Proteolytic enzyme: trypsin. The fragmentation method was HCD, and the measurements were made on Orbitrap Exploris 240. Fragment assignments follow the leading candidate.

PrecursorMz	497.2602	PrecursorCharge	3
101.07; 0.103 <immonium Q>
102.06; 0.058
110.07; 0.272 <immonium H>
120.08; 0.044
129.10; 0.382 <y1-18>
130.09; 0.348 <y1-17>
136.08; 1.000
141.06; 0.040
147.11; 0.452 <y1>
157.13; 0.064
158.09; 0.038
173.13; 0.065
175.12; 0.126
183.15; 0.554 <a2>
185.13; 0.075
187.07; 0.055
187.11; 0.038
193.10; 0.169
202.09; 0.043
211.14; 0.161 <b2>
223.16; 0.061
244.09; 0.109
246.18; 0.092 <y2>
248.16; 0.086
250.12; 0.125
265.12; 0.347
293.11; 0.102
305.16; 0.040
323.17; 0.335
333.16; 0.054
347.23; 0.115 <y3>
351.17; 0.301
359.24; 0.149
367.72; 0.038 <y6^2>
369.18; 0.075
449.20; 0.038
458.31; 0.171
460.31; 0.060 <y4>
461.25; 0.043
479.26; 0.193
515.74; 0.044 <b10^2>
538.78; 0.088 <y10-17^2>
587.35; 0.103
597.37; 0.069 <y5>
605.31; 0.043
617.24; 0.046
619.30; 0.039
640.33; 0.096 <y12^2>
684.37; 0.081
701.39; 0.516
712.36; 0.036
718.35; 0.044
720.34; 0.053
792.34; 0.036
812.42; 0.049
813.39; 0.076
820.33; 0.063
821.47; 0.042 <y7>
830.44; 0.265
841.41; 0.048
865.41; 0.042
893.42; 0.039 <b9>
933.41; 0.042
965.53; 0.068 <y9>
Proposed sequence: PLADQGSSHHITVK (prob. 99%)
PTMs: none
Monoisotopic mass: 1488.7685 Da
Explained intensity: 35%
Bond coverage: 9 of 13
Observed mass: 1488.759 Da
Peptide ends: one end was not made by the enzyme